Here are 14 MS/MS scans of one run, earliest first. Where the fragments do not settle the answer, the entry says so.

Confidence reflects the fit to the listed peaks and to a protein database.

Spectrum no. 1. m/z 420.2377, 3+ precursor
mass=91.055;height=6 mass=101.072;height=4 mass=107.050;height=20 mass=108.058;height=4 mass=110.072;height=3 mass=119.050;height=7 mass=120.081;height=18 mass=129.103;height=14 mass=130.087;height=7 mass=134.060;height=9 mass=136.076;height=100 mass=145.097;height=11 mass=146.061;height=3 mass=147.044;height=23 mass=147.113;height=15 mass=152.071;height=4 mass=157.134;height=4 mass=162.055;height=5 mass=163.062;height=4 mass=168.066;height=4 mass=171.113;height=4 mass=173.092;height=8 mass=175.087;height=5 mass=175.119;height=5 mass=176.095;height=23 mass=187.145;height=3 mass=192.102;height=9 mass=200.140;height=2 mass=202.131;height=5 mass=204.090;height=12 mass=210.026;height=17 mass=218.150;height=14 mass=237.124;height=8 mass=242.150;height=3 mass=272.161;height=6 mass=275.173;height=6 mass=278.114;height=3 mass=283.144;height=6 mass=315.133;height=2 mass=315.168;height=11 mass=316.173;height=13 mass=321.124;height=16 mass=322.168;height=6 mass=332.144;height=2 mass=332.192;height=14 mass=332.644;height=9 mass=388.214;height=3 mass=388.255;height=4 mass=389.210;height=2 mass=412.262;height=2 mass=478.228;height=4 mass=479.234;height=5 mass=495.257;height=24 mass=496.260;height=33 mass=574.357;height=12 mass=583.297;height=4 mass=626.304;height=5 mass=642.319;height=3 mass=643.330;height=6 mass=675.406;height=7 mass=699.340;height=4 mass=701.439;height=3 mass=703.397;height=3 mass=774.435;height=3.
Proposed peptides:
#1 TALGAAAEVEKAK - 90%
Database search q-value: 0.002
Identified fragments: y1-H2O (129.103); y1-NH3 (130.087); a2 (145.097); y1 (147.113); b2 (173.092); y2-H2O (200.140); y2 (218.150); y5 (574.357); y6 (703.397); y7 (774.435)

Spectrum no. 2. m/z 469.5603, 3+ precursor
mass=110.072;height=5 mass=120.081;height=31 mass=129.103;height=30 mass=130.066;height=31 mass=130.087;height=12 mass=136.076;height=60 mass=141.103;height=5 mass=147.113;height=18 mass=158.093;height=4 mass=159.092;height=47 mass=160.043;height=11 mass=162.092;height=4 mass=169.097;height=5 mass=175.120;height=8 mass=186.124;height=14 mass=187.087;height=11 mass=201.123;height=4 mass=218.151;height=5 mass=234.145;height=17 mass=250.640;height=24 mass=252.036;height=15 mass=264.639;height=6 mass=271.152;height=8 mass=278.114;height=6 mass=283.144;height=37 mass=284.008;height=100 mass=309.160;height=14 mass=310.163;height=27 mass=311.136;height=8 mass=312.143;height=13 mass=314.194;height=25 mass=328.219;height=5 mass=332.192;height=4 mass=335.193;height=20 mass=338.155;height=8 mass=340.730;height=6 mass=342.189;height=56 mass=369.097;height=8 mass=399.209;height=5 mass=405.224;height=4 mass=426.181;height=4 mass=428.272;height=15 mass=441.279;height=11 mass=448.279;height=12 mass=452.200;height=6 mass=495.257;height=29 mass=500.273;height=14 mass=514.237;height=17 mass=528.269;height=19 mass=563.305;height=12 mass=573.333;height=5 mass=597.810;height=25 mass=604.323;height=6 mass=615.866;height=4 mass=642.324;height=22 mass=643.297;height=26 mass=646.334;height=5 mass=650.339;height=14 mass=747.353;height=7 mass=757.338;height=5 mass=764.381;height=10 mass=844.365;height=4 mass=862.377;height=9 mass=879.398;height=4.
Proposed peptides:
#1 RGGAWDNSDLTSK - 99%
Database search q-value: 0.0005
Identified fragments: y1-H2O (129.103); y1-NH3 (130.087); y1 (147.113); y2 (234.145); b5++ (264.639); b3 (271.152); a4 (314.194); y3 (335.193); b4 (342.189); y4 (448.279); a5 (500.273); b5 (528.269); y5 (563.305); b6 (643.297); y6 (650.339); y7-NH3 (747.353); b7 (757.338); y7 (764.381); b8 (844.365); y8-NH3 (862.377)

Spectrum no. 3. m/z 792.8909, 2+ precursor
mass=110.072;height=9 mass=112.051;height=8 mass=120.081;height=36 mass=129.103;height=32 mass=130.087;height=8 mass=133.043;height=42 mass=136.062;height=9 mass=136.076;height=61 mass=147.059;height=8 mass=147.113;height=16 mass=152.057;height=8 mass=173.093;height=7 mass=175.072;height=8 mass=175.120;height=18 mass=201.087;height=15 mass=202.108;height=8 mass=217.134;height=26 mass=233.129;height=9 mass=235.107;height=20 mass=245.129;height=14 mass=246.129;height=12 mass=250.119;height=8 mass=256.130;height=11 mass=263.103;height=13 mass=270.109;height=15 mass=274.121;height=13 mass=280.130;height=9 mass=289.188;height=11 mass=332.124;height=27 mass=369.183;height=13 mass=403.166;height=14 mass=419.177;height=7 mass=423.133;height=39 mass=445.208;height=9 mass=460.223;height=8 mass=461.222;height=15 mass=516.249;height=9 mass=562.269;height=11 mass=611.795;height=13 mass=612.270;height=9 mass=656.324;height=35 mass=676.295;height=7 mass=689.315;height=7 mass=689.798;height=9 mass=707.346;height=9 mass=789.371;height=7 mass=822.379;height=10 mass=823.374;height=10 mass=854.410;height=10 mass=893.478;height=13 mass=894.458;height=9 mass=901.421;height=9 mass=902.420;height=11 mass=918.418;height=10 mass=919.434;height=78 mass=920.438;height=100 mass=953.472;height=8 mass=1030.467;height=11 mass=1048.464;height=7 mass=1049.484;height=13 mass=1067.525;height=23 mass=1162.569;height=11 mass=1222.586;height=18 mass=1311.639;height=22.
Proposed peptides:
#1 SSVPFC[+71.0371]TQDFIAAK - 40%
Identified fragments: imm F (120.081); y1-H2O (129.103); y1-NH3 (130.087); y1 (147.113); b2 (175.072); b3-H2O (256.130); y3 (289.188); y11++ (656.324); y8 (893.478); y9 (1067.525); y11 (1311.639)

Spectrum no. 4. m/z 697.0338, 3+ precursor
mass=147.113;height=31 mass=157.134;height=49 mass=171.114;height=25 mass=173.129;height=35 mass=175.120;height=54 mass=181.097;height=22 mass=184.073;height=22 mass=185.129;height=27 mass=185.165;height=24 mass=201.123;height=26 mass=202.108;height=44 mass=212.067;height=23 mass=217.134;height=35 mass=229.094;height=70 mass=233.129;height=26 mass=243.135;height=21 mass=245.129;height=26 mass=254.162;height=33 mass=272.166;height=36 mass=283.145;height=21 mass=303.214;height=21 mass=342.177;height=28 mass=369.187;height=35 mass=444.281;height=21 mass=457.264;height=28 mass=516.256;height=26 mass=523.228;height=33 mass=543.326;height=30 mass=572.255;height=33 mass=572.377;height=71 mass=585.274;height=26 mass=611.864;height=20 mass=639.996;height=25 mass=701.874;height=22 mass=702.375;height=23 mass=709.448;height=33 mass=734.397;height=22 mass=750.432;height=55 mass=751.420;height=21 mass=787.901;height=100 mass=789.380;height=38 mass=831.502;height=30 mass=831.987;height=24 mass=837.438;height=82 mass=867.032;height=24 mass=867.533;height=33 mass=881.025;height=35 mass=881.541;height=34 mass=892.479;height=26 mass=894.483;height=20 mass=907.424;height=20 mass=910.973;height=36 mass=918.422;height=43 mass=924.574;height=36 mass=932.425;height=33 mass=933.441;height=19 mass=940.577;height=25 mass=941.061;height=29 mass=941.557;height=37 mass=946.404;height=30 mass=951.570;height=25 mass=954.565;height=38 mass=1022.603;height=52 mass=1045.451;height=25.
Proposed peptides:
#1 LGPFVGDVFQDIRPDEKR picked at isotope +1 - 90%
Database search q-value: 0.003
Identified fragments: b2 (171.114); y1 (175.120); y2 (303.214); y7++ (457.264); y11++ (701.874); y11++ isotope (702.375); y13++ (787.901); y14++ (837.438); y15++ (910.973)

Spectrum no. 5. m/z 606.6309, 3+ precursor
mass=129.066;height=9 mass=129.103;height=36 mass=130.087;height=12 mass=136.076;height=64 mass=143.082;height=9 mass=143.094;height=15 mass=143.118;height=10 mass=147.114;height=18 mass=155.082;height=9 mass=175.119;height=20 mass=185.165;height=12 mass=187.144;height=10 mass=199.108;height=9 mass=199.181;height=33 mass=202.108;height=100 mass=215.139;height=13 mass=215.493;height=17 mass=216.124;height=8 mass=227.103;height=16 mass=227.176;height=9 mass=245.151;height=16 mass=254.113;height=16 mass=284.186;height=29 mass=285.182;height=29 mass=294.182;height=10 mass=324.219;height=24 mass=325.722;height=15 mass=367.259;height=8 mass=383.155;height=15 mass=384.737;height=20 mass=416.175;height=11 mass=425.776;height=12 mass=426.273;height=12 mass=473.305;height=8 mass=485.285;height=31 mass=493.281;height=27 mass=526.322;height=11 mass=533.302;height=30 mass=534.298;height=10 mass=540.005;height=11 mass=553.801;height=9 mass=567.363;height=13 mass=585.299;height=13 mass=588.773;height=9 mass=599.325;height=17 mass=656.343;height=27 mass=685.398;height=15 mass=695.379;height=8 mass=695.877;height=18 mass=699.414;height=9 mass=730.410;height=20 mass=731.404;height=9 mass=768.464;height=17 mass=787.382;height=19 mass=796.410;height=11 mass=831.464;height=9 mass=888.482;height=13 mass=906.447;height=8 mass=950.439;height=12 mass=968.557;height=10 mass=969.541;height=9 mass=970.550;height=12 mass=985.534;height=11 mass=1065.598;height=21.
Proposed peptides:
#1 LIN[+0.9840]TGAAPEYMAYQFK - 90%
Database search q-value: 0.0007
Identified fragments: y1-H2O (129.103); y1-NH3 (130.087); imm Y (136.076); y1 (147.114); a2 (199.181); b2 (227.176); y2 (294.182); y4 (585.299); y9++ (588.773); y5 (656.343); y6 (787.382); y7 (950.439)

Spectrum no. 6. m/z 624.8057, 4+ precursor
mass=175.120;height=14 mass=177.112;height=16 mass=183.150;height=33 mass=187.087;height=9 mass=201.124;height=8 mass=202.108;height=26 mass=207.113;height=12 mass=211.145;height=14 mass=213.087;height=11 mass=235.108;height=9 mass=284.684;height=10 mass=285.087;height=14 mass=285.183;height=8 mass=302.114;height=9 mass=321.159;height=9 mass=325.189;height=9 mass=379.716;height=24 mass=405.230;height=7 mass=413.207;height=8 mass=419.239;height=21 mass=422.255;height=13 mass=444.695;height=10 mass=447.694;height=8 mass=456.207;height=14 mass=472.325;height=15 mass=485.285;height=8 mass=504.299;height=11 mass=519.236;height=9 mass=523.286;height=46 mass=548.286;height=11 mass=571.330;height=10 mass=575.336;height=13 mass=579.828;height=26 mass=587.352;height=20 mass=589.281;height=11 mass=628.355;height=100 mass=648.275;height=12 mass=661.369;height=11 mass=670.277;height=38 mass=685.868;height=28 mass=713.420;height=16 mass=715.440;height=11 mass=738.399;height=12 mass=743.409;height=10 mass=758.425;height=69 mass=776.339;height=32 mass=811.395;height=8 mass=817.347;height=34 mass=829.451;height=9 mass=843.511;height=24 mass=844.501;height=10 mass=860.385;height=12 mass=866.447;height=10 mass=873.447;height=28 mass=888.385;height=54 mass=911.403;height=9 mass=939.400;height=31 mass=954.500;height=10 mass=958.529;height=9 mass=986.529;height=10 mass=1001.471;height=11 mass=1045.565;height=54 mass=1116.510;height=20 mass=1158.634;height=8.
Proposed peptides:
#1 FSFHEQYWDPISDGAKDLIAR picked at isotope +1 - 99%
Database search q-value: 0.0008
Identified fragments: y1 (175.120); internal PI-CO (183.150); internal IS (201.124); a2 (207.113); internal PI (211.145); internal DP (213.087); b2 (235.108); internal WD (302.114); internal DPIS (413.207); y12+++ (419.239); y8++ (422.255); y4 (472.325); b4 (519.236); y10++ (523.286); y11++ (579.828); y5 (587.352); y12++ (628.355); b5 (648.275); y13++ (685.868); y6 (715.440); b6 (776.339); y8 (843.511); a7 (911.403); b7 (939.400); y9 (958.529); y10 (1045.565)

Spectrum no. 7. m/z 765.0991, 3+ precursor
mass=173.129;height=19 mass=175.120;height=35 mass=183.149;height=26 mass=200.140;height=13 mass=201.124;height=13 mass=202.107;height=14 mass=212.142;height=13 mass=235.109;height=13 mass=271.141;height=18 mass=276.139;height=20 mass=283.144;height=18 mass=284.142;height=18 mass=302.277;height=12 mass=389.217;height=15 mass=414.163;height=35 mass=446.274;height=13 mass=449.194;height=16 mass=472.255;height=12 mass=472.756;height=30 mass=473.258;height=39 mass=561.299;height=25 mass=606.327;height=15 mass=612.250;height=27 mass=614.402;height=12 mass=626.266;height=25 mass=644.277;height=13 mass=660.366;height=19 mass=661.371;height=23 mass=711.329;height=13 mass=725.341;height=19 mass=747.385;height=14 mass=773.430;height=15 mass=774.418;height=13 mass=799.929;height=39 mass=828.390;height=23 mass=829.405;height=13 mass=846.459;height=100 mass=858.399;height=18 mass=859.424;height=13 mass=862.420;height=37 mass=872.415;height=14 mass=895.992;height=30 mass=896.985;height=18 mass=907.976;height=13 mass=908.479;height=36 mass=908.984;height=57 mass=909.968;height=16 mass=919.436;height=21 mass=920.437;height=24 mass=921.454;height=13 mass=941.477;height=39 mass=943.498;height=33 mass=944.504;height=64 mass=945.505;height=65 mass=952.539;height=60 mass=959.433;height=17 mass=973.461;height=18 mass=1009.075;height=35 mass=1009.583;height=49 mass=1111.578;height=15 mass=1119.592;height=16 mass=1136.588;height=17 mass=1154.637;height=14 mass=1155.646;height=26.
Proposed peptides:
#1 M[+15.9949]KLLVPLYIYPLRDDSLAR picked at isotope +1 - 90%
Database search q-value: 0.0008
Identified fragments: y1 (175.120); b2 (276.139); b3 (389.217); y4 (446.274); y8++ (473.258); y5 (561.299); y14++ (846.459); y15++ (895.992); y8 (945.505); y16++ (952.539); y17++ (1009.075); y17++ isotope (1009.583)

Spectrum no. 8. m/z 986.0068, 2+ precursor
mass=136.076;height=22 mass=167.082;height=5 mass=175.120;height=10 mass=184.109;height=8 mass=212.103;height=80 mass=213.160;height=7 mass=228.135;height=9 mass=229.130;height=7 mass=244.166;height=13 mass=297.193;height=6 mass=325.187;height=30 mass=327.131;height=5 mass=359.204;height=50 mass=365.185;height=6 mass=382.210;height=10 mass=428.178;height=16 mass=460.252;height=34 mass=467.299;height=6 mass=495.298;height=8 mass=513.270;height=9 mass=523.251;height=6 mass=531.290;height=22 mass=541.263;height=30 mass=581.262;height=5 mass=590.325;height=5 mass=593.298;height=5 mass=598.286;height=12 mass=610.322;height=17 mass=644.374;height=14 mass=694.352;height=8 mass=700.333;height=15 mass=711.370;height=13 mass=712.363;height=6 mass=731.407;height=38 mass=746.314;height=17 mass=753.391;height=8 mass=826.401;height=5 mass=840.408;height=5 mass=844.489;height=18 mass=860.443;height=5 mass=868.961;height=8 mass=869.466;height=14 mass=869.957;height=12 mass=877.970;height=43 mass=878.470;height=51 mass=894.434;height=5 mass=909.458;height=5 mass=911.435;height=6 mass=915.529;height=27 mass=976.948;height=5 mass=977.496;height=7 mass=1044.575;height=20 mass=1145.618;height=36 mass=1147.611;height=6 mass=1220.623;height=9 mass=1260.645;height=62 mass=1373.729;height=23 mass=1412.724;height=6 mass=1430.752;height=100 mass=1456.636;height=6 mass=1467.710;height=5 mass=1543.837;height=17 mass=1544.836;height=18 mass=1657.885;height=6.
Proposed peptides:
#1 TN[+0.9840]PNLGLDTEALSLATPSR - 90%
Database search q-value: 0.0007
Identified fragments: y1 (175.120); internal PN-CO (184.109); internal PN (212.103); internal NL (228.135); internal PNL (325.187); internal N[+0.9840]PN (327.131); y3 (359.204); internal PNLG (382.210); b4 (428.178); y4 (460.252); internal PNLGL (495.298); a5 (513.270); b5-H2O (523.251); y5 (531.290); b5 (541.263); b6-NH3 (581.262); b6 (598.286); internal PNLGLD (610.322); y6 (644.374); b7 (711.370); y7 (731.407); b8 (826.401); y8 (844.489); y17-H2O++ (868.961); y17-H2O++ isotope (869.466); y17++ (877.970); y17++ isotope (878.470); y9 (915.529); precursor-NH3++ (977.496); y10 (1044.575); y11 (1145.618); y12 (1260.645); y13 (1373.729); y14 (1430.752); y15 (1543.837); y15 isotope (1544.836); y16 (1657.885)

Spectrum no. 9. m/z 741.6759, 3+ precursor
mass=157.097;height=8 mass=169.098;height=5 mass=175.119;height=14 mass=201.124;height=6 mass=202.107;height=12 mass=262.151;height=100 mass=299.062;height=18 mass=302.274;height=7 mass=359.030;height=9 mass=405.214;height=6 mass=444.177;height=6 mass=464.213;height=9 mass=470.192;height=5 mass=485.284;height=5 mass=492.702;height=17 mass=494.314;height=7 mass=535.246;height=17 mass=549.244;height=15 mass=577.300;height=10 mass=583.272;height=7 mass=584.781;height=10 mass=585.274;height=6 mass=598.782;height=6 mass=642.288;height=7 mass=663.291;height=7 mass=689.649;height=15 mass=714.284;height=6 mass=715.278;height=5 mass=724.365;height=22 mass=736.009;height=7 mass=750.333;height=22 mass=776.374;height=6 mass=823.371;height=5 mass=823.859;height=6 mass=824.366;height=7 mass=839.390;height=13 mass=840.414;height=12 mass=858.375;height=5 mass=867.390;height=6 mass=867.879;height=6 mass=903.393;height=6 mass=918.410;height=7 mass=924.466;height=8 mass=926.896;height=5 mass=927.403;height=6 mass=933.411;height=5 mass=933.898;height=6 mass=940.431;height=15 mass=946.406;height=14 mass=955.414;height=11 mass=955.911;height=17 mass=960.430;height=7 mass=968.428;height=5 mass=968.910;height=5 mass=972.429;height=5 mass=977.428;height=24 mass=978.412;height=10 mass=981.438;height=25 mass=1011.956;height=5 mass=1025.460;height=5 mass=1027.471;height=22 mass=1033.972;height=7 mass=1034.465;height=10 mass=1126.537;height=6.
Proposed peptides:
#1 GVIGYTEEPLVSTDFISDSR and a calcium ion in place of two protons (+37.947 Da), position not fixed by the fragments - 90%
Identified fragments: b2 (157.097); y1 (175.119); internal IS (201.124); y2 (262.151); y4 (464.213); y5 (577.300); y18+++ (689.649); y6 (724.365); precursor-NH3+++ (736.009); y7 (839.390); y15-H2O++ (858.375); y15++ (867.390); y8 (940.431); y17-H2O++ (968.428); y17-NH3++ (968.910); y17++ (977.428); y18-NH3++ (1025.460); y9 (1027.471); y18++ (1033.972); y18++ isotope (1034.465); y10 (1126.537)

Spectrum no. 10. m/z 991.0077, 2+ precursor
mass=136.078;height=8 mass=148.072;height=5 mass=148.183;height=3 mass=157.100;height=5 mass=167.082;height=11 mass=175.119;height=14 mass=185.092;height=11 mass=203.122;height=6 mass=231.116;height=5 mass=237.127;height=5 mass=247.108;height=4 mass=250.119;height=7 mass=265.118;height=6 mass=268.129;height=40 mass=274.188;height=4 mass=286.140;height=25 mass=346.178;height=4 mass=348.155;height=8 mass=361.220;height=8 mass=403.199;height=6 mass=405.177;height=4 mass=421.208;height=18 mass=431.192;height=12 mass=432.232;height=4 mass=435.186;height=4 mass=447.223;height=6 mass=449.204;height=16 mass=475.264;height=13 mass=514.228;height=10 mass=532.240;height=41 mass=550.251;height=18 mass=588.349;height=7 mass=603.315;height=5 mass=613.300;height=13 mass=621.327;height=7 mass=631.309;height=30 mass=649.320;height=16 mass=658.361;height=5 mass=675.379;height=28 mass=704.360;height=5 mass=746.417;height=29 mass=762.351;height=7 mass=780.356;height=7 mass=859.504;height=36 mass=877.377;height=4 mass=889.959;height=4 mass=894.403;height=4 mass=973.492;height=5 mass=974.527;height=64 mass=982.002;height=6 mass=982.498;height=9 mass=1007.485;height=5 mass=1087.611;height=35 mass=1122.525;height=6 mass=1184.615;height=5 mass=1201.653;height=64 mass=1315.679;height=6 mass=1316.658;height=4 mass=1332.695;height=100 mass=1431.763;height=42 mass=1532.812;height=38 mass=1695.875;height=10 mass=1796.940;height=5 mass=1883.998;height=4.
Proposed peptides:
#1 PSTYTVMNLDLASLNSVR - 99%
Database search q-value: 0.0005
Identified fragments: imm Y (136.078); a2 (157.100); b2-H2O (167.082); y1 (175.119); b2 (185.092); internal VM-CO (203.122); internal VM (231.116); internal TY-H2O (247.108); internal TY (265.118); b3-H2O (268.129); y2 (274.188); b3 (286.140); y3 (361.220); a4 (421.208); b4-H2O (431.192); b4 (449.204); y4 (475.264); b5-H2O (532.240); b5 (550.251); y5 (588.349); a6 (621.327); b6-H2O (631.309); b6 (649.320); y6 (675.379); y7 (746.417); b7-H2O (762.351); b7 (780.356); y8 (859.504); b8-NH3 (877.377); y16-H2O++ (889.959); b8 (894.403); y9 (974.527); precursor-H2O++ (982.002); precursor-NH3++ (982.498); b9 (1007.485); y10 (1087.611); y11 (1201.653); y12-NH3 (1315.679); y12 (1332.695); y13 (1431.763); y14 (1532.812); y15 (1695.875)

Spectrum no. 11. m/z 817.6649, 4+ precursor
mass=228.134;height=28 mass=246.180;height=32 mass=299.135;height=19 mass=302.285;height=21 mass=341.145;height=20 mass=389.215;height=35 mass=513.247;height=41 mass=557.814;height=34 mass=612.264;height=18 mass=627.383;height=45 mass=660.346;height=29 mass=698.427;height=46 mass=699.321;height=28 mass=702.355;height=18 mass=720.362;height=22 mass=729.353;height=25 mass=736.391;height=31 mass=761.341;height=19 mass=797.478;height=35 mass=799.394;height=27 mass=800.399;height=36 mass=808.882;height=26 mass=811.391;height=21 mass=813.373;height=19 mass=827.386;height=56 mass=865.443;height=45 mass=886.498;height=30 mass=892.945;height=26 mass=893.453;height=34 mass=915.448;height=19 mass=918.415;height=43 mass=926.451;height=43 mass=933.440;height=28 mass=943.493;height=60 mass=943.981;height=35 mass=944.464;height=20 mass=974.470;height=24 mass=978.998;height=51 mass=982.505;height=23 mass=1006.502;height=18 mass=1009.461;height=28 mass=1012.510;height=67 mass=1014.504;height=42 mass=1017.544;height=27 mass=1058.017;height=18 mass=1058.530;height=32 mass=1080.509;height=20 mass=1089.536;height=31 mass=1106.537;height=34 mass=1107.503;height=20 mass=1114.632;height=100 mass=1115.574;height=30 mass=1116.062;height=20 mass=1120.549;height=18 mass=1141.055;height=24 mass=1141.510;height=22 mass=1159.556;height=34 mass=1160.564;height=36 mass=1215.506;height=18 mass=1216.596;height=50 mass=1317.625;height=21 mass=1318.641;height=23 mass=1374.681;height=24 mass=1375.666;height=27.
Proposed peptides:
#1 AC[+71.0371]GPIWQVLNSAATNAENNNGLNKEDLIVK - 35%
Identified fragments: y2 (246.180); b5 (513.247); b6 (699.321); b7 (827.386); y16++ (892.945); y16++ isotope (893.453); b8 (926.451); y17++ (943.493); y18++ (978.998); y19++ (1014.504); y20++ (1058.017); y21-NH3++ (1106.537)

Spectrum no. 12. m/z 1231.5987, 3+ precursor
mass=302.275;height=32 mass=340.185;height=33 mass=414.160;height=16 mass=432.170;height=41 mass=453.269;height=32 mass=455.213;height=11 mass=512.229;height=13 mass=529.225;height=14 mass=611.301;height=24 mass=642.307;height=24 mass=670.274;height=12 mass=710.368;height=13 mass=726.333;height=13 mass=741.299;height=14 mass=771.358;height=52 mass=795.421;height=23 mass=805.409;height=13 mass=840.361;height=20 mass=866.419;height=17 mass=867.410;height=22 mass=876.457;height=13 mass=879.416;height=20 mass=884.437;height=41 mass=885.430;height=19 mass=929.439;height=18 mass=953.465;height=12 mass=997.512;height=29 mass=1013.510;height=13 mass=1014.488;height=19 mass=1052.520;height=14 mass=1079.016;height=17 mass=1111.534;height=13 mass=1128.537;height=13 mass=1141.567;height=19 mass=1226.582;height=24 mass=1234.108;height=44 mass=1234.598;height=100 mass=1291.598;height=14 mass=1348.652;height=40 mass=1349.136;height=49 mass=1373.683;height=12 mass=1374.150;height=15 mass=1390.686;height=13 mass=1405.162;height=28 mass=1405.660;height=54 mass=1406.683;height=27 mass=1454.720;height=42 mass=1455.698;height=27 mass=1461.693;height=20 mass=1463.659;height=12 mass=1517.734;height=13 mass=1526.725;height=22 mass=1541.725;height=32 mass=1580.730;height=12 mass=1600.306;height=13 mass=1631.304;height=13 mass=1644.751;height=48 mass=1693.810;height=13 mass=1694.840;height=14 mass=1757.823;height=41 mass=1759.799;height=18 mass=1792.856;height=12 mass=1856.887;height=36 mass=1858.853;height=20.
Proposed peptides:
#1 TTNDPIELINDPDVEAVVICSPTDQHAGQIM[+15.9949]AAAK - 99%
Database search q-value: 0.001
Identified fragments: internal PIE (340.185); b4-H2O (414.160); b4 (432.170); internal PIEL (453.269); internal DPIE (455.213); internal PDVEA (512.229); b5 (529.225); internal PDVEAV (611.301); b6 (642.307); b7 (771.358); y8 (805.409); b8-H2O (866.419); b8-NH3 (867.410); y9 (876.457); y17++ (879.416); b8 (884.437); b9 (997.512); y10 (1013.510); y11 (1141.567); b11 (1226.582); y24++ (1234.108); y25++ (1291.598); y26++ (1348.652); y27++ (1405.162); y27++ isotope (1405.660); y14 (1454.720); y28++ (1461.693); y29-NH3++ (1517.734); y15 (1541.725); y31++ (1631.304); y16 (1644.751); b32-H2O++ (1693.810); y17 (1757.823); y18 (1856.887)

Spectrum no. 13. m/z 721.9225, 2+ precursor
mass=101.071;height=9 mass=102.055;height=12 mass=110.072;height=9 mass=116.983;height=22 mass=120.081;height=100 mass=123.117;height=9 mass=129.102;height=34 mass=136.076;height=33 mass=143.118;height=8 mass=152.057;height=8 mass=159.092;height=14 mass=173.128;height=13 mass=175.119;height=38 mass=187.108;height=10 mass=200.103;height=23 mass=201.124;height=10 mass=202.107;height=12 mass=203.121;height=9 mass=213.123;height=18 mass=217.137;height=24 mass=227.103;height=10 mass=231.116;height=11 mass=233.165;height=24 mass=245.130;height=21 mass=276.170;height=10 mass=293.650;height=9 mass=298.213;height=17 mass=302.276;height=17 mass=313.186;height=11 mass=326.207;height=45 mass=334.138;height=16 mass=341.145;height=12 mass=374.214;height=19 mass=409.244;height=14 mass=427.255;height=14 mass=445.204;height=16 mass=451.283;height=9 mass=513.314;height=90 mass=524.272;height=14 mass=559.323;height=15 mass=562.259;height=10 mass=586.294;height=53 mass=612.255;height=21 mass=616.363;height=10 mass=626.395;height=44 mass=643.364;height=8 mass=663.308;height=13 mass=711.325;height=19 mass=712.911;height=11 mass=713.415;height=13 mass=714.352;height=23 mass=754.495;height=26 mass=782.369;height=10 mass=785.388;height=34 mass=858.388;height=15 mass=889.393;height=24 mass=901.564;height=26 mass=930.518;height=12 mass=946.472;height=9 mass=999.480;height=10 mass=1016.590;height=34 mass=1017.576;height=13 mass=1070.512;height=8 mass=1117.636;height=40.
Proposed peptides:
#1 [+27.9949]-LALTDFKLPIQR - 90%
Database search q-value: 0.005
Identified fragments: imm Q (101.071); imm F (120.081); y1 (175.119); b2 (213.123); internal FK (276.170); a3 (298.213); b3 (326.207); b4-H2O (409.244); b4 (427.255); y7++ (451.283); y4 (513.314); b5-H2O (524.272); y9++ (559.323); y5 (626.395); precursor-H2O++ (712.911); precursor-NH3++ (713.415); y6 (754.495); y7 (901.564); b8 (930.518); y8 (1016.590); y9 (1117.636)

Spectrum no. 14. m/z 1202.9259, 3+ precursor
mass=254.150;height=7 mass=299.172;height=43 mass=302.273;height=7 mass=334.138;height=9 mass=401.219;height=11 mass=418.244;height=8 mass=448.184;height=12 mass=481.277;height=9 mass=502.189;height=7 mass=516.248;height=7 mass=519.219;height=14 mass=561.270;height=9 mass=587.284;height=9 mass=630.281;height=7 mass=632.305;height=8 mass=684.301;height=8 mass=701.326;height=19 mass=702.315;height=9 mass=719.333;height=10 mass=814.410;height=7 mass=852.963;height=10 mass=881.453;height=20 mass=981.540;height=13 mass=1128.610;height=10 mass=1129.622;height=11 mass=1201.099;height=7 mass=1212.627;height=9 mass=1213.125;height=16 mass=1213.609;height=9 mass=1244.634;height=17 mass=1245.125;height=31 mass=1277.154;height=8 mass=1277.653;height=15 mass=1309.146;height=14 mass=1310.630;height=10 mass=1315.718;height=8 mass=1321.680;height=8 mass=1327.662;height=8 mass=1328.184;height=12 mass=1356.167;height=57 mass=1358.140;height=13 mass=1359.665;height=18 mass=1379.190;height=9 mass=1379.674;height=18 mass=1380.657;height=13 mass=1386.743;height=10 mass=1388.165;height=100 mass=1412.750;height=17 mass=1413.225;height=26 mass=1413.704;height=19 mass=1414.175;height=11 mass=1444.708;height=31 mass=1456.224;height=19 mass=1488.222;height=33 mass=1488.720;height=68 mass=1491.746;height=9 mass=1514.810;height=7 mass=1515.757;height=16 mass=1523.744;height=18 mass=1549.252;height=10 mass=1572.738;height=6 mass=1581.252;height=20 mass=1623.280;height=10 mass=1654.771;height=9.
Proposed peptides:
#1 INAFDASIGTESCVM[+15.9949]SFIVQRPITEPGFYLER - 90%
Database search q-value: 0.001
Identified fragments: b3 (299.172); internal AFD (334.138); internal NAFD (448.184); b5 (561.270); b6 (632.305); b7-H2O (701.326); b7-NH3 (702.315); b7 (719.333); b8-H2O (814.410); y14++ (852.963); y7 (881.453); y20++ (1201.099); y21-CH4SO++ (1212.627); y21-CH4SO++ isotope (1213.125); y21++ (1244.634); y21++ isotope (1245.125); y22++ (1309.146); y11 (1321.680); y23-CH4SO++ (1327.662); y23++ (1359.665); y24-H2O++ (1379.190); y24-NH3++ (1379.674); y24++ (1388.165); y25++ (1444.708); y26++ (1488.222); y26++ isotope (1488.720); y27-CH4SO++ (1491.746); y27++ (1523.744); y28-NH3++ (1572.738); y28++ (1581.252); y29++ (1654.771)

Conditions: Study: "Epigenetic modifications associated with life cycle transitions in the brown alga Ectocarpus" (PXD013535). The sample material stems from Ectocarpus siliculosus. Sample details: strain: Ec32; material: histones from isolated nuclei; extract: acid-extracted histones, SDS-PAGE gel band, protease digest. Digestion of the proteins employed trypsin. Precursors were fragmented using HCD; instrument: Q Exactive HF-X.